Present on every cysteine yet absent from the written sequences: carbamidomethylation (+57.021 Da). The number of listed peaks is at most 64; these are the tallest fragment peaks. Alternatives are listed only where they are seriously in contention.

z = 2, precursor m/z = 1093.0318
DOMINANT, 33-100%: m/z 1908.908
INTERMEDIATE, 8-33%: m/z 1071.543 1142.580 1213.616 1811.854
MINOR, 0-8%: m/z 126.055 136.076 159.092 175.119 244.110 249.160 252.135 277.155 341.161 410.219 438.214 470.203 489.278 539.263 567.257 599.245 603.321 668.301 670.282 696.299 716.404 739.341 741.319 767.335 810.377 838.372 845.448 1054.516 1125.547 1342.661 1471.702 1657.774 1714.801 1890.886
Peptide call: YIPPGWEEAAPEELNSLNR - 99%
Mods: none; Elemental formula: C98H145N25O32; Monoisotopic mass: 2184.0487 Da; Mass error: +0.1 ppm; Intensity explained: 91%; Cleavages seen: 14 of 18
Marked peaks:
y(17)	1908.908
y(9)	1071.543
y(16)	1811.854
y(10)	1142.580
y(11)	1213.616
y(12)	1342.661
y(17)-H2O	1890.886
a(2)	249.160
y(13)	1471.702
PPGWE internal	567.257
y(15)	1714.801
y(1)	175.119
PPGW internal	438.214
imm. Y	136.076
PPGWEE internal	696.299
PGWE internal	470.203
y(6)	716.404
PGW internal	341.161
PPG internal	252.135
b(2)	277.155
imm. W	159.092
y(7)	845.448
PGWEE internal	599.245
PGWEEA internal	670.282
y(9)-NH3	1054.516
y(14)	1657.774
y(5)	603.321
GW internal	244.110
y(10)-NH3	1125.547
y(4)	489.278

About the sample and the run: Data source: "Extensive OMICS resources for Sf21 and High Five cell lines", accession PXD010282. The study covers Spodoptera frugiperda and Trichoplusia ni. The sample: strain: Sf21; material: cells; extract: tryptic peptides, high pH reversed-phase prefractionated; method: MaxQuant Andromeda peak list, HCD FTMS. Cleavage enzyme: trypsin. Fragment m/z values are singly charged equivalents where a charge could be assigned, and as recorded otherwise.